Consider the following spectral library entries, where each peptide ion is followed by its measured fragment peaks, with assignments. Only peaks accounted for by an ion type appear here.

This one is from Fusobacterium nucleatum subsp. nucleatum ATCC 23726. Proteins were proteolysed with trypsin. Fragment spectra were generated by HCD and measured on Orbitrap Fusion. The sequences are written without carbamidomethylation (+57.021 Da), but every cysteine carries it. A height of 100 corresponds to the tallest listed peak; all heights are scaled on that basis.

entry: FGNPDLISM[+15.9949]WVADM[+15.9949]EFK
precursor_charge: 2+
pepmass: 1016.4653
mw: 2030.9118
moz: [1324.629,1275.543,1211.542,1124.517,1041.466,977.475,855.382,791.396,756.331,692.331,686.307,685.292,644.311,627.286,570.266,531.226,514.197,506.260,439.255,405.213,326.172,319.142,294.183,205.096]
I: [33.4,27.4,72.4,10.4,28.4,21.8,21.0,20.7,39.9,38.7,12.0,25.2,18.4,29.9,32.4,18.3,24.1,24.1,23.0,17.0,100.0,42.4,29.1,22.9]
annotation: ["y11-CH4SO","y10","y10-CH4SO","y9-CH4SO","y8","y8-CH4SO","y7","y7-CH4SO","y6","y6-CH4SO","y11-NH3++","y5","b6","b6-NH3","y4","b5","b5-NH3","y4-CH4SO","internal PDLI","y3-H2O","internal PDL","b3","y2","b2"]
Confidence: very high

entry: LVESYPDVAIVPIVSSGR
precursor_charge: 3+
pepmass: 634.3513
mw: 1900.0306
moz: [1309.741,1097.660,998.592,974.479,956.472,927.559,903.446,885.432,814.477,804.377,715.410,698.385,697.397,618.357,595.346,592.293,574.283,564.300,505.274,496.278,488.247,475.221,429.228,411.224,406.205,397.246,389.181,383.193,358.209,342.203,319.172,312.156,310.213,213.160,213.087,211.144,185.165,183.149,175.119]
I: [1.6,1.4,4.7,5.6,4.1,6.2,3.4,2.1,12.9,5.1,100.0,4.4,2.4,9.0,3.3,3.5,4.6,2.2,23.1,6.4,1.9,1.8,1.3,2.2,8.4,1.3,1.4,7.6,13.0,2.0,1.8,7.1,3.2,7.7,4.4,8.5,12.9,10.9,1.8]
annotation: ["y13","y11","y10","b9","b9-H2O","y9","b8","b8-H2O","y8","b7","y7","y7-NH3","y7-H2O","y6","internal PDVAIV","b5","b5-H2O","a5","y5","internal PDVAI","y5-NH3","internal YPDV","b4","b4-H2O","y4","internal PIVS","y4-NH3","internal PDVA","y7++","b3","y3","internal PDV","internal IVP","b2","internal PD","internal PI","a2","internal PI-CO","y1"]
Confidence: very high